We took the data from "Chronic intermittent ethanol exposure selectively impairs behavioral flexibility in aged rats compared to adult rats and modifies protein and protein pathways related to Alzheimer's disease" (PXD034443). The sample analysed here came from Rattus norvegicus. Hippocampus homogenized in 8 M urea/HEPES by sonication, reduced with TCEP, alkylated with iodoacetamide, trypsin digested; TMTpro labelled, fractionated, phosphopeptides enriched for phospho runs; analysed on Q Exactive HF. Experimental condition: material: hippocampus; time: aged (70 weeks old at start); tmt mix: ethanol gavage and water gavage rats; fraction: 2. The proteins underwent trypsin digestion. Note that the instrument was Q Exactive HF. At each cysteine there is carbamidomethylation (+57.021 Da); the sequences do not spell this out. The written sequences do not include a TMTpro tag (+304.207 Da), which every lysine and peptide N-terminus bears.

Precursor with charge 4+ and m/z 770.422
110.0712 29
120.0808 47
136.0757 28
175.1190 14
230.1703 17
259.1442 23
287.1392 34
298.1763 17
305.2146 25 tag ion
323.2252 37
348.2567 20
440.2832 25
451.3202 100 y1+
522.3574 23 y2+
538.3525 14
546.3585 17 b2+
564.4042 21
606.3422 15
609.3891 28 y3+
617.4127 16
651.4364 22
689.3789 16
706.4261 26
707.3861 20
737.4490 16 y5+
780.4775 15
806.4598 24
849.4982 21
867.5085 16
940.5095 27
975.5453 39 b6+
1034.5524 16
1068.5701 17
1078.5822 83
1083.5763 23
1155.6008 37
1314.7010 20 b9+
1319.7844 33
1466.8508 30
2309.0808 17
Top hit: QLIDSNPNQPLVILEM(ox)ESGASAK
Reliability: 0.90
Modifications: oxidation on M16 | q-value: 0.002 | Residues the ladder does not order: Q1-L2, I3-N6, P7-Q9, P10-S18, G19-A20